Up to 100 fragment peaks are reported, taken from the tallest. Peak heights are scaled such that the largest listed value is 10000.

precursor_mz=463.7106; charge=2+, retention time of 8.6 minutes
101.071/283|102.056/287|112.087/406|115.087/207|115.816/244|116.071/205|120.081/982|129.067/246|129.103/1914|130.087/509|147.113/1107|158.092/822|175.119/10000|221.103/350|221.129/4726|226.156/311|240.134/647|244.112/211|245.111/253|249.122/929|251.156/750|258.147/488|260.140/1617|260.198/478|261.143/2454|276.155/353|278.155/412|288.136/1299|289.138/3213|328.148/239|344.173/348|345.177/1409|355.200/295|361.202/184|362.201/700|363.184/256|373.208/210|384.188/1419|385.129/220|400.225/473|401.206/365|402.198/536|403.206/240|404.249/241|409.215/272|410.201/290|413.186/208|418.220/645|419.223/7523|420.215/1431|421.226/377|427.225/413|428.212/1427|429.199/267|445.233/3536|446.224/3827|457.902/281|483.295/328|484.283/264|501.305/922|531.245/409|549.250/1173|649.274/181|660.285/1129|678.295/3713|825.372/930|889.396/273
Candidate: TFEEGSEK
How sure: confident, 99%
Alternative assignments: -
Modified residues: none
Formula: C39H59N9O17
Calculated mass: 925.4029 Da
Precursor mass error: +4.0 ppm
Matched intensity: 31%
Bonds covered: 7 of 7
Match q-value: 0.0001
Protein: tRNA (guanine(26)-N(2))-dimethyltransferase (trm1, P0CW65)
Taxon: Methanococcus maripaludis
Order not shown by the fragments: none
Fragment assignments:
221.129 a2
678.295 y6
129.103 y1-H2O
420.215 y4
345.177 y3-H2O
549.250 y5
660.285 y6-H2O
147.113 y1
120.081 immonium F
825.372 y7
249.122 b2
402.198 y4-H2O
130.087 y1-NH3
258.147 y2-H2O
531.245 y5-H2O
276.155 y2
102.056 immonium E
363.184 y3
413.186 y7 2+

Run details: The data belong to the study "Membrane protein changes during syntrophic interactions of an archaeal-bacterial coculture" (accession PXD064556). Organisms in this study: Nitratidesulfovibrio vulgaris str. Hildenborough and Methanococcus maripaludis S2. Conditions of this sample: treatment: monoculture; material: whole cells; medium: CCMA medium, anaerobic, 37 °C; time: stationary phase. Proteolysis: trypsin. Instrument = Orbitrap Exploris 480; fragmentation = HCD.